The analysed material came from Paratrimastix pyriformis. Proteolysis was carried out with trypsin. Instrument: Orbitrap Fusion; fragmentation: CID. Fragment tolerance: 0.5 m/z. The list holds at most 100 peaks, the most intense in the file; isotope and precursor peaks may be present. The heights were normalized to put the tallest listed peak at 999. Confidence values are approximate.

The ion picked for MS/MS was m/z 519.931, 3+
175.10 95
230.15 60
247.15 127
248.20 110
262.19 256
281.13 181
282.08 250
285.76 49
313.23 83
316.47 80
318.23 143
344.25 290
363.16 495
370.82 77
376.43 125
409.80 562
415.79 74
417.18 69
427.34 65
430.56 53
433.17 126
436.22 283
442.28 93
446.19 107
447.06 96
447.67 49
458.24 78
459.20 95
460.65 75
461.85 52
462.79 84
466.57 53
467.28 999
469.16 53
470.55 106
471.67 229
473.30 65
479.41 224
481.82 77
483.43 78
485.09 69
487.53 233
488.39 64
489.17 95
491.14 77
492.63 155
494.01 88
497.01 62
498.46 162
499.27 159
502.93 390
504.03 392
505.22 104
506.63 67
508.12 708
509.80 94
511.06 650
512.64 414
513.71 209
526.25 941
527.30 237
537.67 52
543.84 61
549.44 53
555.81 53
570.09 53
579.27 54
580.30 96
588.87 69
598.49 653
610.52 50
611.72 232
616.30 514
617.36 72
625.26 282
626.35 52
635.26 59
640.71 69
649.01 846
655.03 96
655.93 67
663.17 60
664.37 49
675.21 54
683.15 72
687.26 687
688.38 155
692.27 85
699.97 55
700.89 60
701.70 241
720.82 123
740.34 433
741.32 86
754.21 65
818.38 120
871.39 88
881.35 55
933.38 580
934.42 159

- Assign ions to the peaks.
  175.10: y_1 +R
262.19: y_2 +S
363.16: y_3 +T
526.25: y_4 +Y
625.26: y_5 +V
313.23: y_5^2
740.34: y_6 +D
370.82: y_6^2
871.39: y_7 +M
436.22: y_7^2
471.67: y_8^2 +A
446.19: b_2 +[TMT6plex]-ES
616.30: b_4 +AV
687.26: b_5 +A
818.38: b_6 +M
409.80: b_6^2
933.38: b_7 +D
467.28: b_7^2
598.49: b_9^2 +VY
649.01: b_10^2 +T
692.27: b_11^2 +S
489.17: a_3
527.30: y_4 isotope
617.36: b_4 isotope
626.35: y_5 isotope
688.38: b_5 isotope
741.32: y_6 isotope
934.42: b_7 isotope

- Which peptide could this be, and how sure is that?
  [TMT6plex]-ESAVAMDVYTSR, 99%

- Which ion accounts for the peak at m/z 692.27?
  The ion observed at m/z 692.27 is b_11^2. It represents the first 11 residues (ESAVAMDVYTS), charge 2+.

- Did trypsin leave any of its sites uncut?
  Zero missed sites.